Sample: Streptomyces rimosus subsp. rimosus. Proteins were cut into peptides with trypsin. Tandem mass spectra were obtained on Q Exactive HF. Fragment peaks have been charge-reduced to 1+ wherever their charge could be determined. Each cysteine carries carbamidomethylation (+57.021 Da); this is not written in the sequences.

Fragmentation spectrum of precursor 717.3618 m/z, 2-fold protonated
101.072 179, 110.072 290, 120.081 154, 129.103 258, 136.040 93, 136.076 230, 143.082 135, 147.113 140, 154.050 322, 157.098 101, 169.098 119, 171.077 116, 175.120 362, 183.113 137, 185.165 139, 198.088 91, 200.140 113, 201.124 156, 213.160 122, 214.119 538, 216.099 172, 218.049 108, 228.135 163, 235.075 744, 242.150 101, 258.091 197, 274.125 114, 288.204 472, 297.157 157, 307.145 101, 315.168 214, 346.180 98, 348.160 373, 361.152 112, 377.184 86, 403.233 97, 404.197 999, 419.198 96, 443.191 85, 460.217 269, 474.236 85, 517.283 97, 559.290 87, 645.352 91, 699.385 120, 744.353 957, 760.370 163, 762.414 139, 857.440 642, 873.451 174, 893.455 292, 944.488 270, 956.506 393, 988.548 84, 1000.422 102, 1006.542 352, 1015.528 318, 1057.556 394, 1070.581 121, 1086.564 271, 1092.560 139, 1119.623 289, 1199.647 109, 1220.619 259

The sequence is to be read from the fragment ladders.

The 2+ precursor ion, m/z 717.3618, has neutral mass 1432.709 Da.

y series (read from the C-terminus; start 19.018, water plus a proton):
y1 147.113: +128.095 = K
y2 307.145: +160.032 = C(+57.02)
y3 404.197: +97.052 = P
y4 517.283: +113.086 = L/I
y6 760.370: +243.087 = a gap that may be D + Q, or E + N, or G + W (this step gives no order)
y7 873.451: +113.081 = L/I
y8 944.488: +71.037 = A
y9 1015.528: +71.040 = A
y10 1086.564: +71.036 = A
y11 1199.647: +113.083 = L/I
Subtract the last y ion from the whole peptide (MH+): 234.07 = a gap that may be M(+15.99) + S (this step gives no order)

Beginning at a proton (1.007), read the b ions from the N-terminus:
b2 235.075: +234.068 = a gap that may be M(+15.99) + S (this step gives no order)
b3 348.160: +113.085 = L/I
b4 419.198: +71.038 = A

From these steps alone: [gap 234.068]LAAAL[gap 243.087]LPCK. Each L may be isoleucine.

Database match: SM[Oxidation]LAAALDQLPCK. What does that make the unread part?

- SM[Oxidation]: calculated 234.067, observed 234.068
- DQ: calculated 243.086, observed 243.087
Peptide mass: 1432.705 Da (calculated).

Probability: 0.99
Annotation:
Imm-Q	101.07
y1-H2O	129.10
y1	147.11
b2-CH4SO	171.08
internal AAA	214.12
b2	235.08
y2	307.15
b3	348.16
y3	404.20
b4	419.20
y4	517.28
y6	760.37
y7	873.45
y8	944.49
y9	1015.53
y10	1086.56
y11	1199.65